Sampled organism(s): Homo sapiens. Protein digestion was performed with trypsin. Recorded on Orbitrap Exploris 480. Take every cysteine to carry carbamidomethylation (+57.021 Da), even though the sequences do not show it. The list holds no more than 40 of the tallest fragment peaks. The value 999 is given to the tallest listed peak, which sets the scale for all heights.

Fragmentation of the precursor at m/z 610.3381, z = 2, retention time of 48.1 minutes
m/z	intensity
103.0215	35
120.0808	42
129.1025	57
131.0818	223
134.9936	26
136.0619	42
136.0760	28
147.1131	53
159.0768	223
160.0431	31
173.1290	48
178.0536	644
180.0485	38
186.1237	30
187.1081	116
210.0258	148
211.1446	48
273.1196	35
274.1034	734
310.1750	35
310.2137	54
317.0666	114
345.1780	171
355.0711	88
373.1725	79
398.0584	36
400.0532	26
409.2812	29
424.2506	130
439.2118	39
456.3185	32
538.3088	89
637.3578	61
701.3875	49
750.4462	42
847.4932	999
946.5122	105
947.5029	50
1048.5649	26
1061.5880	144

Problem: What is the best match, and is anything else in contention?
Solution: SADVPLVVEYK
Match confidence: very strong, 99%
Also possible: n/a

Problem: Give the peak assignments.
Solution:
mz,ion
129.1025,y1-H2O+
131.0818,a2+
136.0760,Y immonium
147.1131,y1+
159.0768,b2+
211.1446,internal-PL
274.1034,b3+
310.1750,y2+
310.2137,internal-VPL
345.1780,a4+
373.1725,b4+
409.2812,internal-VPLV
424.2506,y7++
637.3578,y5+
701.3875,internal-PLVVEY
750.4462,y6+
847.4932,y7+
1061.5880,y9+

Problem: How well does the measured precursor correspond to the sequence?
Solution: By calculation the m/z is 610.3321, which means an error of +9.9 ppm.

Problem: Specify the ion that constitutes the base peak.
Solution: The annotation at m/z 847.4932 is y7+, which stands for the last 7 residues (PLVVEYK), charge 1+.